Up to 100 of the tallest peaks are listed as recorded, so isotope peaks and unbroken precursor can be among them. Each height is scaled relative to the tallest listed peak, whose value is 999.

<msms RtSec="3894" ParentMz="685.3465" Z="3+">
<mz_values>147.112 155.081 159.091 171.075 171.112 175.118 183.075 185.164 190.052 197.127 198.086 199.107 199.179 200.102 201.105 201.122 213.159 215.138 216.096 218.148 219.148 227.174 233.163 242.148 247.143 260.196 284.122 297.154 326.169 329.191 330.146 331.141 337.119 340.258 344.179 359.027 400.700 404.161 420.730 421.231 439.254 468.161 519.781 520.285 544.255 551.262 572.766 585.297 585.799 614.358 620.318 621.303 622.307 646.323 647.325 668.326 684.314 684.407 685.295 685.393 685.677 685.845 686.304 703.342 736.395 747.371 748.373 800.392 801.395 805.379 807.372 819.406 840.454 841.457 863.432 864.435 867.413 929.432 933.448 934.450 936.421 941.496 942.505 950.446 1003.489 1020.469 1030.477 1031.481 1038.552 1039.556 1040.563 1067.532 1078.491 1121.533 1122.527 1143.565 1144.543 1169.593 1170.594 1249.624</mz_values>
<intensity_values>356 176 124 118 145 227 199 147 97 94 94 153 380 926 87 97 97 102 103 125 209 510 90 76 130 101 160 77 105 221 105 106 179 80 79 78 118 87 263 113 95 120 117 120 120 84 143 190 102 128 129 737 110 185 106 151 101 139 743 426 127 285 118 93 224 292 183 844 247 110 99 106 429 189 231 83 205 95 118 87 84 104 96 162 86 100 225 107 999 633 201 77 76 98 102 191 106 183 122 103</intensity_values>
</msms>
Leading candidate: TRVNYTQLAAMHASYAEK
Match confidence: high, 85%
PTMs: none; Error: +6.1 ppm; Intensity explained: 6%; Taxon: Sparus aurata; Order not fixed by the main ion series: T1-Q7, A13-E17
What each peak is: {"147.112": "y_1", "668.326": "y_6", "805.379": "y_7", "863.432": "b_7", "864.435": "b_7 iso1", "936.421": "y_8", "1078.491": "y_10", "1249.624": "b_11"}

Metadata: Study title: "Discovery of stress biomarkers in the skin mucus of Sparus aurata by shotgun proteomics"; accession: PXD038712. The sample was obtained from Sparus aurata. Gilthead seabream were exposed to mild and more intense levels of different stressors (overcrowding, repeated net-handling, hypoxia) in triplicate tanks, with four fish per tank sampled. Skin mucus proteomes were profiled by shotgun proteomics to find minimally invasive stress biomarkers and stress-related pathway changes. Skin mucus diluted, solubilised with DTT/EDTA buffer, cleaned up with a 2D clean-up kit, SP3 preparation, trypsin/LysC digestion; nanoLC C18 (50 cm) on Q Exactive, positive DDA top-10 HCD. Conditions of this sample: material: skin mucus; treatment: hypoxia. The digest was prepared with trypsin. Measurements were performed with Q Exactive as the instrument.